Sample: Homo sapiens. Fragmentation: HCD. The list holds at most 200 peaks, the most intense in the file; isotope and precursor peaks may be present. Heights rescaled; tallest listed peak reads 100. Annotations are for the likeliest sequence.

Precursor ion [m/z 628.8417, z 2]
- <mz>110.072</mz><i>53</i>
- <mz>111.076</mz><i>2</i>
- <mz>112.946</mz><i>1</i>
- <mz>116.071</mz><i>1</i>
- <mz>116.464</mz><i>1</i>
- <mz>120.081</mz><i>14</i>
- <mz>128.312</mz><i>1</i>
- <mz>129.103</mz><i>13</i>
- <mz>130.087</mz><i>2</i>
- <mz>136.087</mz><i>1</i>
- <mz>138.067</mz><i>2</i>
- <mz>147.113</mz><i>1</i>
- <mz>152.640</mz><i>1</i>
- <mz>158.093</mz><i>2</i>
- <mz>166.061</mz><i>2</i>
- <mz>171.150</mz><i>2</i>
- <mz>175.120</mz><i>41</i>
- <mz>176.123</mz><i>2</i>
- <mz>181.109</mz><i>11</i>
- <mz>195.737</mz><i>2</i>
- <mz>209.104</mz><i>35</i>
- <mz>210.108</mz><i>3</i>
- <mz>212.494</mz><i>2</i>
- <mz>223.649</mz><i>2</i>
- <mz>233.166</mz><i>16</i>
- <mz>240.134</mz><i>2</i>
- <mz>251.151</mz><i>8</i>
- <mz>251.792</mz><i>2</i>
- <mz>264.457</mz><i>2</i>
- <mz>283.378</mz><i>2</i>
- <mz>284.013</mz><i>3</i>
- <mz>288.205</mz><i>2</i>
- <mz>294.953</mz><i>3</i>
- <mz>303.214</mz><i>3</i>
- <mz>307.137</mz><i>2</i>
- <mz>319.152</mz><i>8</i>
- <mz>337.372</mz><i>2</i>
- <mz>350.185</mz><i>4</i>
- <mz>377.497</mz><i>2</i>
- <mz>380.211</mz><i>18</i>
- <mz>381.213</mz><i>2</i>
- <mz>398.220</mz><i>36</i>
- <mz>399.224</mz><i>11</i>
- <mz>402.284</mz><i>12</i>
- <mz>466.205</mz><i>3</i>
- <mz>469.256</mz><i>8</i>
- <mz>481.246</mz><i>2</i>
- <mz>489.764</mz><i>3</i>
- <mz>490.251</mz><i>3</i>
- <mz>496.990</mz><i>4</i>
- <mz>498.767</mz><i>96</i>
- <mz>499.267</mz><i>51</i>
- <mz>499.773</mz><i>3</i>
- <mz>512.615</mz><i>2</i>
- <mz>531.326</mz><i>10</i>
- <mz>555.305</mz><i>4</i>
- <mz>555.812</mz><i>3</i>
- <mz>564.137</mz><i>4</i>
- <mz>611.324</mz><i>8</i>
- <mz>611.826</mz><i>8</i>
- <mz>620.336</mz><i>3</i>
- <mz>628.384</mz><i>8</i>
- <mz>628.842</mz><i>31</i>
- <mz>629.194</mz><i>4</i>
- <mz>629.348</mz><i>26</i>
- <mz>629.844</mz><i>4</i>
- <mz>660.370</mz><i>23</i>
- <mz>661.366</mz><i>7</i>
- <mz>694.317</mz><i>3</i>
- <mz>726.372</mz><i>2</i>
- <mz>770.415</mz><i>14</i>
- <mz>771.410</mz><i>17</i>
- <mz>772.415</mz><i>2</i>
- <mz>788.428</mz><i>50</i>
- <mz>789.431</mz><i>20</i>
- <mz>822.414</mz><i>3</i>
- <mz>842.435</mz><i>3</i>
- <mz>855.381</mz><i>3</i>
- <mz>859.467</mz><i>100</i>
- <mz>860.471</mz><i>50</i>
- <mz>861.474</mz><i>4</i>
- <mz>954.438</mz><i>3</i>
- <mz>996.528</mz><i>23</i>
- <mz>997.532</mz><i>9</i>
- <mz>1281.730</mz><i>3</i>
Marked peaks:
y1	175.120
y2	303.214
y3	402.284
y4	531.326
y5	660.370
y6	788.428
y7	859.467
y8	996.528
y8++	498.767
y9++	555.305
b3	398.220
b4	469.256
y1-NH3	158.093
y6-H2O	770.415
y7-NH3	842.435
y8-H2O++	489.764
y8-NH3++	490.251
b3-H2O	380.211
a2	233.166
precursor++	628.842
internal HA-CO	181.109
internal HA	209.104
internal LH	251.151
internal HAQE	466.205
H immonium	110.072
F immonium	120.081
H immonium 13C	111.076
y1 13C	176.123
internal HA 13C	210.108
b3-H2O 13C	381.213
b3 13C	399.224
y8++ 13C	499.267
y8++ 13C2	499.773
y9++ 13C	555.812
precursor++ 13C	629.348
precursor++ 13C2	629.844
y6 13C	789.431
y7 13C	860.471
y7 13C2	861.474
y8 13C	997.532
Sequence: FLHAQEEVKR
Confidence in the match: almost certain, 99%
Modified residues: none; Mass error: +1.2 ppm; Explained intensity: 84%; From protein: 26S proteasome regulatory subunit 6B (PSMC4, P43686); Protein positions: 72-81; Organism: Homo sapiens